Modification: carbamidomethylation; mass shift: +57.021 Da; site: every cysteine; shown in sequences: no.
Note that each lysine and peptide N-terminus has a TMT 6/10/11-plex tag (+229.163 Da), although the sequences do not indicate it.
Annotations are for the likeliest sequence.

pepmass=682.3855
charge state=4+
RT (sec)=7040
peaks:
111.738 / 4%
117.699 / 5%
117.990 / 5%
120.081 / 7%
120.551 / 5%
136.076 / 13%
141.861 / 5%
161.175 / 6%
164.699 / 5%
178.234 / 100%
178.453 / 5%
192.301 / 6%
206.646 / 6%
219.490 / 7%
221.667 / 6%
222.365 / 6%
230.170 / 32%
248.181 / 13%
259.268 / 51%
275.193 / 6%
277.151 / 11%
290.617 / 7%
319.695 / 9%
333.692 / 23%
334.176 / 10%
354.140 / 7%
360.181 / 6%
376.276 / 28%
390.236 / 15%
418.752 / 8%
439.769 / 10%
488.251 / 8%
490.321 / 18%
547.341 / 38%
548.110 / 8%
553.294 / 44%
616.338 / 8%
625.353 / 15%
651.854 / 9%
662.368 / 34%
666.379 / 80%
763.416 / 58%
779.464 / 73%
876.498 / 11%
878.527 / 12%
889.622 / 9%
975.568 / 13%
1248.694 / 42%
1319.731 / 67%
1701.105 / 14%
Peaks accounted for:
mz,ion
376.276,y1 +K
490.321,y2 +N
547.341,y3 +G
662.368,y4 +N[Deamidated]
763.416,y5 +T
876.498,y6 +L
975.568,y7 +V
553.294,b3 +HAD
277.151,b3++
666.379,b4 +I
333.692,b4++
779.464,b5 +I
390.236,b5++
878.527,b6 +V
439.769,b6++
1248.694,b10
1319.731,b11 +A
616.338,b10-NH3++
651.854,b11-NH3++
334.176,int. AYV
136.076,immonium Y
230.170,tag ion
First choice: HADIIVAGNQAYVAVVLTN[Deamidated]GNK
Estimated confidence: 99%
PTMs: deamidation on N19; Formula: C116[13C]8H202N30[15N]2O36; Bonds covered: 13 of 21; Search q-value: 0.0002; Measured neutral mass: 2725.513 Da

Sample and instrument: The biological source of the sample is Bacillus subtilis PY79. Experimental condition: strain: PY79; material: mature spores; extract: high pH reversed-phase peptide fraction; fraction: 5. The enzyme used for digestion was trypsin. The instrument was Orbitrap Fusion.